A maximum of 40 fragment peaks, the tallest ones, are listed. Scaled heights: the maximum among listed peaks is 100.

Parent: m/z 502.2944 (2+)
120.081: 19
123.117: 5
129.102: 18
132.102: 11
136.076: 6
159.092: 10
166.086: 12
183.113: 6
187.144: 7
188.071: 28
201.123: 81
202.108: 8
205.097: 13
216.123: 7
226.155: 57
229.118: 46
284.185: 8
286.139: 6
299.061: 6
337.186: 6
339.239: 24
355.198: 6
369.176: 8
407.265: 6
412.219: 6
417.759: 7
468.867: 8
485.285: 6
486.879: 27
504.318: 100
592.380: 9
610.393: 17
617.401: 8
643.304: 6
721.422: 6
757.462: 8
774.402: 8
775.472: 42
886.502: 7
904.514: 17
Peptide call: VEGTIPKLF
Certainty: firm
PTMs: none; Formula: C48H78N10O13; Error: -0.7 ppm; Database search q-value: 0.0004; Taxon: Homo sapiens; Observed mass: 1002.574 Da; Order taken from the database: K7-L8
Fragment assignments: {"120.08": "imm(F)", "166.09": "y1", "201.12": "a2", "226.16": "int(PK)", "229.12": "b2", "286.14": "b3", "339.24": "int(IPK)", "369.18": "b4-H2O", "407.27": "y3", "504.32": "y4", "617.40": "y5", "757.46": "y7-H2O", "775.47": "y7", "886.50": "y8-H2O", "904.51": "y8"}

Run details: Biological source: Homo sapiens. Recorded for this sample: extract: HLA-I bound peptides (immunoprecipitation). Measurement was carried out with no protease digestion. MS/MS on Orbitrap Fusion Lumos, fragmentation by HCD.